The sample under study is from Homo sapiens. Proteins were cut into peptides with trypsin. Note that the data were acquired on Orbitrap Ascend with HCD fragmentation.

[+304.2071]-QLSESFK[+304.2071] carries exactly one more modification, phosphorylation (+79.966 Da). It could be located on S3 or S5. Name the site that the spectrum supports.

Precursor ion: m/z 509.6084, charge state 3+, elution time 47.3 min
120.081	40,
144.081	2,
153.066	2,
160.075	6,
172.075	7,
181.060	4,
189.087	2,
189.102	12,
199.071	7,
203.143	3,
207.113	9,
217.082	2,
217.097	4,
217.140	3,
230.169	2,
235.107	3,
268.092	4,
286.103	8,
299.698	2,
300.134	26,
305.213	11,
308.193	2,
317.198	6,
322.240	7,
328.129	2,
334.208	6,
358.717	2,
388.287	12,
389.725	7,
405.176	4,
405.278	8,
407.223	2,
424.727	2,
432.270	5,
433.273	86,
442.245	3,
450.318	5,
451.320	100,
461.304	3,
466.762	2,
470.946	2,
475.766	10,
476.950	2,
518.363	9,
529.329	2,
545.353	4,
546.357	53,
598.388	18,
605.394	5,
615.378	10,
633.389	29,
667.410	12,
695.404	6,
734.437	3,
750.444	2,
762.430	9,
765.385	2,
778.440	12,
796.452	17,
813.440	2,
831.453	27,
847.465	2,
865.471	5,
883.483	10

With the modification on S5 there is a fit to b3 at 633.389, b4 at 762.430 and y3 at 765.385; with it on S3 there is not. Site = S5; peptide = [+304.2071]-QLSES[+79.9663]FK[+304.2071].

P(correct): 0.99
Ions assigned: 120.081 -> F immonium, 189.087 -> int SE-CO, 199.071 -> int SE-H2O, 217.082 -> int SE, 299.698 -> y2²⁺, 305.213 -> cleaved tag, 334.208 -> y3-H3PO4²⁺, 405.278 -> a1, 433.273 -> b1, 442.245 -> y5-H3PO4²⁺, 451.320 -> y1, 476.950 -> p-H3PO4³⁺, 518.363 -> a2, 529.329 -> b2-NH3, 546.357 -> b2, 598.388 -> y2, 605.394 -> a3, 615.378 -> b3-H2O, 633.389 -> b3, 667.410 -> y3-H3PO4, 734.437 -> a4, 762.430 -> b4, 765.385 -> y3, 796.452 -> y4-H3PO4, 831.453 -> b5-H3PO4, 883.483 -> y5-H3PO4